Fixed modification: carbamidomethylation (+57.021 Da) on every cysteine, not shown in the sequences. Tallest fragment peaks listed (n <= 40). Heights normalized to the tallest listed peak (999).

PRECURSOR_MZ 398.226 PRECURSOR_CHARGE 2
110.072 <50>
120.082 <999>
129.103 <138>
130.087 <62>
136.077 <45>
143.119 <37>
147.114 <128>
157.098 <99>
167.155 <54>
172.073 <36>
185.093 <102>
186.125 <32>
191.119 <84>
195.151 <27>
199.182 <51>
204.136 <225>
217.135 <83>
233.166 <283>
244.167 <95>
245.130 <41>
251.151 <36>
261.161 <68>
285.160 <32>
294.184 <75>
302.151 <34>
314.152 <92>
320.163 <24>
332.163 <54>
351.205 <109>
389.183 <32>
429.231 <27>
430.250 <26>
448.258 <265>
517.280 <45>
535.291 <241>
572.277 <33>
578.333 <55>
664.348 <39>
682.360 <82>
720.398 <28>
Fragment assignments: 147.114: y1+, 204.136: y2+, 351.205: y3+, 448.258: y4+, 535.291: y5+, 682.360: y6+, 261.161: b2+, 129.103: y1-H2O+, 130.087: y1-NH3+, 186.125: y2-H2O+, 430.250: y4-H2O+, 517.280: y5-H2O+, 664.348: y6-H2O+, 233.166: a2+, 157.098: internal-SP-CO, 185.093: internal-SP, 217.135: internal-PF-CO, 245.130: internal-PF, 302.151: internal-PFG, 314.152: internal-FSP-H2O, 332.163: internal-FSP, 389.183: internal-SPFG, 120.082: imm(F)
Hits:
1. LFSPFGK 99%
PTMs: none | Elemental formula: C40H58N8O9 | Calculated mass: 794.4327 Da | Matched intensity: 81% | Bonds covered: 6 of 6 | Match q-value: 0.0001 | Source protein: Polyadenylate-binding protein, cytoplasmic and nuclear (PAB1, Q5AI15) | Protein positions: 252-258

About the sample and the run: Species sampled: Candida albicans. The study examines how loss of the main mitochondrial RNA-degrading complex (mtEXO) changes the mitochondrial proteome of Candida albicans. Proteins from mitochondria isolated from mutant and control strains were compared by LC-MS/MS. Sample conditions: material: isolated mitochondria; extract: FASP trypsin digest. Enzyme used for proteolysis: trypsin. How were the spectra acquired? On LTQ Orbitrap Elite, using HCD.